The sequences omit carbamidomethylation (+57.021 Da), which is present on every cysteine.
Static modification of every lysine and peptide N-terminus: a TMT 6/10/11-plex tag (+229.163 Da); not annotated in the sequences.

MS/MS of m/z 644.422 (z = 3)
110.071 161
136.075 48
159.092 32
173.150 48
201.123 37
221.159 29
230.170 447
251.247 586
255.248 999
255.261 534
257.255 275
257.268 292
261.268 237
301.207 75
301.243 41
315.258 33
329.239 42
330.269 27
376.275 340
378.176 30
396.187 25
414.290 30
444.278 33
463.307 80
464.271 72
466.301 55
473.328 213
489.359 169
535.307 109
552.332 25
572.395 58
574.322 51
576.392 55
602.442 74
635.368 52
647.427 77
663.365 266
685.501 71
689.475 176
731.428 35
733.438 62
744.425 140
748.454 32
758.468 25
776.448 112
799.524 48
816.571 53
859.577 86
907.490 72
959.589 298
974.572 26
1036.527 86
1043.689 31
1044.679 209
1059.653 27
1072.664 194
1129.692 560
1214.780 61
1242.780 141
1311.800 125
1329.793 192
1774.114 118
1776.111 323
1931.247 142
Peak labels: [(376.275, "y1"), (489.359, "y2"), (602.442, "y3"), (689.475, "y4"), (859.577, "y6"), (1043.689, "y8"), (329.239, "b1"), (959.589, "b5"), (1072.664, "b6"), (1129.692, "b7"), (1242.780, "b8"), (1311.800, "b9-18"), (301.243, "a1"), (1044.679, "a6"), (1214.780, "a8"), (1931.247, "parent"), (230.170, "tag ion")]
Best candidate: VKSDALGISLIK
Confidence: 99%
Mods: only the fixed ones
Molecular formula: C80[13C]12H162N17[15N]3O23
Calculated monoisotopic mass: 1930.2435 Da
Cleavages seen: 9 of 11
Source protein: Glycerol-3-phosphate dehydrogenase [NAD(+)] (A0A3Q2EBD1)
Location: 110-121
Order not shown by the fragments: K2-D4
Likely co-fragmented peptide: ALCAVYEHWVPK, charge 3, m/z 644.36; its peaks: b2 414.290, y2 473.328, y3 572.395, b3 574.322, b5 744.425, b6 907.490, b7 1036.527

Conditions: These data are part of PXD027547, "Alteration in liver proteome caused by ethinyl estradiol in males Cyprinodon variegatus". The specimen is from Cyprinodon variegatus. Sample conditions: run type: fraction series; material: liver; sex: male; TMT mix: 5 ethinyl estradiol 100 ng/L pools and 5 solvent control (DMSO) pools; time: 7 days exposure. Enzyme used for proteolysis: trypsin. Measurements were performed with LTQ Orbitrap Elite as the instrument.